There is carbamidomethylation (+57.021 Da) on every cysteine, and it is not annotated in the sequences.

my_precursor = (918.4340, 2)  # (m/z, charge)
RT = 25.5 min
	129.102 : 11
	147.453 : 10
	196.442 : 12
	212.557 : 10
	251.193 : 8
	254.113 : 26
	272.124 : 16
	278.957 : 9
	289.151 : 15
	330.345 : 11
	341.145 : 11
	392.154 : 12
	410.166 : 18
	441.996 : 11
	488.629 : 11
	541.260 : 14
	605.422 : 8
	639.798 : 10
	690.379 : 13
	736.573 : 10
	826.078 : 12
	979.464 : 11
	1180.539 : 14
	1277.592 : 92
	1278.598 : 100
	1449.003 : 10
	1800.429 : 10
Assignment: SSPSSLPSNSSDTSAGVQK
Assignment confidence: 0.90
Elemental formula: C73H122N22O33
Monoisotopic mass: 1834.8545 Da
Explained intensity: 62%
Protein's organism: Sparus aurata
Neutral mass: 1834.853 Da
Ions assigned: {"y1-H2O": 129.102, "b3-H2O": 254.113, "b3": 272.124, "b4-H2O": 341.145, "b6-H2O": 541.260, "y7": 690.379, "y10": 979.464, "y12": 1180.539, "y13": 1277.592, "y13 M+1": 1278.598}

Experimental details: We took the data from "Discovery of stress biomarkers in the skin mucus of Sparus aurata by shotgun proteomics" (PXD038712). The sample is from Sparus aurata. Recorded for this sample: material: skin mucus; treatment: hypoxia. The protein sample was treated with trypsin for digestion. Measured on Q Exactive.